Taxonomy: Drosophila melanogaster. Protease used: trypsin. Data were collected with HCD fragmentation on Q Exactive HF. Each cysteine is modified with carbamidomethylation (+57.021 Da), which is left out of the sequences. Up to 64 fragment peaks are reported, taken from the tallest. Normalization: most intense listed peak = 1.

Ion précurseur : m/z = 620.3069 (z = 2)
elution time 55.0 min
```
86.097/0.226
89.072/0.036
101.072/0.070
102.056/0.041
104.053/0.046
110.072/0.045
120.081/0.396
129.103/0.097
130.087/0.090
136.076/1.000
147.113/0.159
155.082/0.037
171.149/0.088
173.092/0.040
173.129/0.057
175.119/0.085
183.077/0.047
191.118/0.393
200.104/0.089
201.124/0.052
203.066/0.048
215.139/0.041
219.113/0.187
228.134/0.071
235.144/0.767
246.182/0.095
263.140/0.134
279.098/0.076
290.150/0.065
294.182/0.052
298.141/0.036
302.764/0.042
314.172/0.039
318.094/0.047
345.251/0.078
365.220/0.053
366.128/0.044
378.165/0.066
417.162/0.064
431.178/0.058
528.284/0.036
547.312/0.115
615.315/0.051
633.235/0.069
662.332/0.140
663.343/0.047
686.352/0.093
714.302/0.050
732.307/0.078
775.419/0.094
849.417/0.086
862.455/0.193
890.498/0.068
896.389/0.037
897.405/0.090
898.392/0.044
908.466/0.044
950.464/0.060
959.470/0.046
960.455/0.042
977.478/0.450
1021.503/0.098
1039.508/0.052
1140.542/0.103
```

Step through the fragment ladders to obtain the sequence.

The precursor has m/z 620.3069 and charge 2+, which gives a neutral mass of 1238.599 Da.

Starting from water plus a proton (19.018), the y series reads from the C-terminus:
y1 147.113: +128.095 = K
y2 294.182: +147.069 = F
y3 365.220: +71.038 = A
y4 528.284: +163.064 = Y
y5 615.315: +87.031 = S
y6 686.352: +71.037 = A
y7 849.417: +163.065 = Y
y8 950.464: +101.047 = T
y9 1021.503: +71.039 = A
Gap from the last y ion to MH+: 218.10 = tentatively A + F, order unknown

Start at 1.007 (a proton) and follow the b series from the N-terminus:
b2 219.113: +218.106 = tentatively A + F, order unknown
b3 290.150: +71.037 = A

That gives [218.106 Da]ATYASYAFK; these steps do not settle the rest.

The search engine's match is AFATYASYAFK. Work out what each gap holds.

AF accounts for the 218.106 gap (calc. 218.106).
Peptide mass: 1238.597 Da (calculated).

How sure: 99%
Peak annotations:
  147.11 y1
  294.18 y2
  365.22 y3
  528.28 y4
  615.32 y5
  686.35 y6
  849.42 y7
  950.46 y8
  1021.50 y9
  219.11 b2
  290.15 b3
  129.10 y1-H2O
  130.09 y1-NH3
  191.12 a2
  120.08 Imm-F
  136.08 Imm-Y